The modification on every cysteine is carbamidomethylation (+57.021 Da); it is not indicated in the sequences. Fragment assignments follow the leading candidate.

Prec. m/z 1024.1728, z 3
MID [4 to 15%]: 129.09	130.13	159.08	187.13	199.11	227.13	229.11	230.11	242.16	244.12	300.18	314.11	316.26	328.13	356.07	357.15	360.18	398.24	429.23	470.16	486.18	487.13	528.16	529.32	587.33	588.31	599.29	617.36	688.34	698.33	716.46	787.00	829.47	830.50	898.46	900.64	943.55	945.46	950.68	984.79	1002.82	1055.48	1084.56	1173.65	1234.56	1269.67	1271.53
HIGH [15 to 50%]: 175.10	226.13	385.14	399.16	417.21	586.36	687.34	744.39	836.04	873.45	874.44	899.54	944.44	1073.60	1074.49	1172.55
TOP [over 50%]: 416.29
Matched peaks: 175.10 = y1, 416.29 = y4, 529.32 = y5, 586.36 = y6, 687.34 = y7, 873.45 = y8, 944.44 = y9, 1073.60 = y10, 1172.55 = y11, 984.79 = y19^2, 244.12 = b2, 357.15 = b3, 617.36 = b5, 836.04 = b15^2, 398.24 = y4-18, 399.16 = y4-17, 226.13 = b2-18, 486.18 = b4-18, 599.29 = b5-18, 1084.56 = b9-18, 159.08 = Imm-W, 417.21 = y4 13C, 587.33 = y6 13C, 688.34 = y7 13C, 945.46 = y9 13C, 1074.49 = y10 13C, 1173.65 = y11 13C
Plausible peptides:
- ENLM[+15.9949]LKEEVGPDDIAEVVEAWTGIPSGR [0.99]
Chemical formula: C133H212N34O47S; Matched intensity: 56%; Backbone bonds with an ion: 14 of 27; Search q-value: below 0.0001; Source protein: Chaperone protein ClpB (clpB, I7G296); Position in protein: 525-552; Neutral mass: 3069.497 Da; Order not shown by the fragments: E1-N2, M4-L5, K6-V9, G10-A15, E16-V17, P25-G27

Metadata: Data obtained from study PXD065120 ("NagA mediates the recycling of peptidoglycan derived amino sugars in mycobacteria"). organism=Mycolicibacterium smegmatis. Conditions of this sample: material: whole cells; medium: Middlebrook 7H9; time: mid-exponential phase (OD600 0.8); genotype: nagA deletion mutant. The peptides come from proteins digested with trypsin. Data acquired on Orbitrap Fusion. Fragment masses are of low resolution, good to about 0.5 m/z.